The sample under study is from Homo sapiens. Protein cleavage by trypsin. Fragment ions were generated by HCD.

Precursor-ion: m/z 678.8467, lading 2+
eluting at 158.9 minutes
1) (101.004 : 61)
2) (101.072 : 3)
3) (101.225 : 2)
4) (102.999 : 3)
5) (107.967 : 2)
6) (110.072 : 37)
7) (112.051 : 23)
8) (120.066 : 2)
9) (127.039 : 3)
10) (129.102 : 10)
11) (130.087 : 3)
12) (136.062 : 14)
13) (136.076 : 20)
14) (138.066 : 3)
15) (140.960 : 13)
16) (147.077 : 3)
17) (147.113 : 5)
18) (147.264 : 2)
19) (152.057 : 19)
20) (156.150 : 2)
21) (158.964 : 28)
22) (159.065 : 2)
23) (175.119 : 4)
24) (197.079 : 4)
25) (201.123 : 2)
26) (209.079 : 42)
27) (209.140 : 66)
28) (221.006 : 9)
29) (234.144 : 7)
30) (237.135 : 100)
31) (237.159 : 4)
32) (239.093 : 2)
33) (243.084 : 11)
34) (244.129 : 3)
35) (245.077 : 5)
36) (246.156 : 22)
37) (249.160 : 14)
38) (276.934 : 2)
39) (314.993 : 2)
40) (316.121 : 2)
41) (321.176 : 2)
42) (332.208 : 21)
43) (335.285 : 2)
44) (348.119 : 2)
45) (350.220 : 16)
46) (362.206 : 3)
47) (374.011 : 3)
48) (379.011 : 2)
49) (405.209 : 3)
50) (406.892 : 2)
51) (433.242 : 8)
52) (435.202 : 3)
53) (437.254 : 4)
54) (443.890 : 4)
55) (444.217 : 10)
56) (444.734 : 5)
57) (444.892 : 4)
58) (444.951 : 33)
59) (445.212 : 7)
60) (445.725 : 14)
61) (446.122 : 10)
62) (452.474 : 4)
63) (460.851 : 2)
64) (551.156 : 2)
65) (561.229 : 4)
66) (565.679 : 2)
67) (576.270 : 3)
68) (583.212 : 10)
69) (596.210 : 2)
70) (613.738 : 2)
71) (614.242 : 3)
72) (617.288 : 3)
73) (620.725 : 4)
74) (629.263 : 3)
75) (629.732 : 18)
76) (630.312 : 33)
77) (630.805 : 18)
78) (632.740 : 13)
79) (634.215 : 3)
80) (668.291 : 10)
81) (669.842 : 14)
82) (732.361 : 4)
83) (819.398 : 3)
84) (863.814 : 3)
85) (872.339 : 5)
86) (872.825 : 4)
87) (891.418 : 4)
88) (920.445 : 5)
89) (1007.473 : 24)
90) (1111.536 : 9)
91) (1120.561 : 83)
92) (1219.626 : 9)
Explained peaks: 101.07 [immonium Q] | 110.07 [immonium H] | 175.12 [y1] | 201.12 [internal LS] | 209.14 [a2] | 237.14 [b2] | 244.13 [internal SGV] | 246.16 [y2] | 332.21 [b3-H2O] | 350.22 [b3] | 437.25 [b4] | 576.27 [y5] | 669.84 [precursor-H2O^2+] | 732.36 [y7] | 819.40 [y8] | 920.45 [y9] | 1007.47 [y10] | 1111.54 [b11] | 1120.56 [y11] | 1219.63 [y12]
Plausible peptides:
  HVLSTSGVQSDAR (99%)
Monoisotopic mass: 1355.6793 Da
Mass error: -0.4 ppm
Bonds covered: 9 of 12
Residues the ladder does not order: G7-V8, Q9-D11